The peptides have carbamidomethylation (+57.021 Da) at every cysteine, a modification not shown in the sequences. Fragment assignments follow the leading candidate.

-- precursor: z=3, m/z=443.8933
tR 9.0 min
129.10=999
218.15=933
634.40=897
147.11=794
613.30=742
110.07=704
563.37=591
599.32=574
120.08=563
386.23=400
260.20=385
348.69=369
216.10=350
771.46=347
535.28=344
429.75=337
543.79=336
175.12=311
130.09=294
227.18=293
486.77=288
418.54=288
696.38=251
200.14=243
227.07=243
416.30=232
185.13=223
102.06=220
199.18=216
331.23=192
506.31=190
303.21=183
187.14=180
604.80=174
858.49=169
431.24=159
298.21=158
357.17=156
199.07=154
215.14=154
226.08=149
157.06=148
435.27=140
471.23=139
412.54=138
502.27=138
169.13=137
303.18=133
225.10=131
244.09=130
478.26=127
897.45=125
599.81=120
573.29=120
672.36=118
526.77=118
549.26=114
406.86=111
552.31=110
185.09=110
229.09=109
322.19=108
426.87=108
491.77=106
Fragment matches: 147.11 -> y1 | 303.21 -> y2 | 416.30 -> y3 | 563.37 -> y4 | 634.40 -> y5 | 771.46 -> y6 | 386.23 -> y6++ | 858.49 -> y7 | 429.75 -> y7++ | 486.77 -> y8++ | 543.79 -> y9++ | 244.09 -> b2 | 129.10 -> y1-H2O | 130.09 -> y1-NH3 | 200.14 -> y3-NH3++ | 478.26 -> y8-NH3++ | 535.28 -> y9-NH3++ | 226.08 -> b2-H2O | 227.07 -> b2-NH3 | 216.10 -> a2 | 225.10 -> int SH | 229.09 -> int NN | 102.06 -> imm. E | 110.07 -> imm. H | 120.08 -> imm. F
ID: NENNSHAFIRK
Reliability: 0.99
Modifications: none
Chemical formula: C56H88N20O18
Theoretical neutral mass: 1328.6585 Da
Precursor mass error: -0.4 ppm
Source protein: Sister chromatid cohesion protein PDS5 homolog B (PDS5B, Q9NTI5)
Observed mass: 1328.658 Da

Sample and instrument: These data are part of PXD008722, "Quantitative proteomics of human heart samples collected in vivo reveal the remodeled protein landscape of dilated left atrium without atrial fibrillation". Sample origin: Homo sapiens. The sample: material: right atrium biopsy; clinical group: mitral valve regurgitation; fraction: 1. The proteins underwent trypsin digestion. Instrument used: Q Exactive. Fragmentation used: HCD.